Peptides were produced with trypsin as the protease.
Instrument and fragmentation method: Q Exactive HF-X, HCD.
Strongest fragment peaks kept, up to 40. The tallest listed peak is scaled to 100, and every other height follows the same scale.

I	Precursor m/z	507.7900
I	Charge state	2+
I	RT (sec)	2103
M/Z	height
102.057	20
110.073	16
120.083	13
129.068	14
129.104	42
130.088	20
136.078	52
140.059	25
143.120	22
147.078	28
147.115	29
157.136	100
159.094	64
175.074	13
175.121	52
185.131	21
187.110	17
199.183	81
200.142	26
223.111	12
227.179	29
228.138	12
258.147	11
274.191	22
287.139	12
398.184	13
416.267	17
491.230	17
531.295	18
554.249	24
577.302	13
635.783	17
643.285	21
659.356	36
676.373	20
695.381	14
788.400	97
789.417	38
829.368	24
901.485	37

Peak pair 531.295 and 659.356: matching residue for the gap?
The gap equals 128.061 and corresponds to glutamine (Q), which has a residue mass of 128.059.

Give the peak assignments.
{"175.121": "y1 +R", "416.267": "y3 +LQ", "531.295": "y4 +D", "659.356": "y5 +Q", "788.400": "y6 +E", "901.485": "y7 +L", "227.179": "b2 +IL", "199.183": "a2", "102.057": "E immonium"}

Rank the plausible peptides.
ILEQDLQR - near certain

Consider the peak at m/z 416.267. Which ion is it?
You are looking at y3 at m/z 416.267, which corresponds to the last 3 residues (LQR), charge 1+.